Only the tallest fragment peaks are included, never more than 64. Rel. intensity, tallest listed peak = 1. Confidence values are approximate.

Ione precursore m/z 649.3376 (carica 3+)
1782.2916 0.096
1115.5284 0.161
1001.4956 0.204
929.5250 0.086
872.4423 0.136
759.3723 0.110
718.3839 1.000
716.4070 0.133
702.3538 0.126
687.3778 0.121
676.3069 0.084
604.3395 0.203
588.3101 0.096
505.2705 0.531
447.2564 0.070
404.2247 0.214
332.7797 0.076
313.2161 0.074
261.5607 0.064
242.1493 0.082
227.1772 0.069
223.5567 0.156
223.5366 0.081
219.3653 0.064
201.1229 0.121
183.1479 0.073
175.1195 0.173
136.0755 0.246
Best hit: APFTN[Deamidated]GLGLENINVTTQR
Assignment confidence: 90%
Modifications: deamidation on N5 | Formula: C84H136N24O29 | Error: +0.2 ppm | Intensity explained: 64% | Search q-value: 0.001
Peaks accounted for:
175.1195	y1+
201.1229	internal VT
404.2247	y3+
505.2705	y4+
604.3395	y5+
702.3538	b7+
718.3839	y6+
759.3723	b8+
872.4423	b9+
1001.4956	b10+
1115.5284	b11+

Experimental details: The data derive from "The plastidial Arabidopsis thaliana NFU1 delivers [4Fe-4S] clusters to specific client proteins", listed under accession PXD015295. The sample under study is from Arabidopsis thaliana. Conditions of this sample: material: seedlings; time: 14 days; extract: anti-GFP co-immunoprecipitate. The digestion used trypsin. Analysis was carried out on Q Exactive. Charge deconvolution was applied to those fragments whose charge was readable.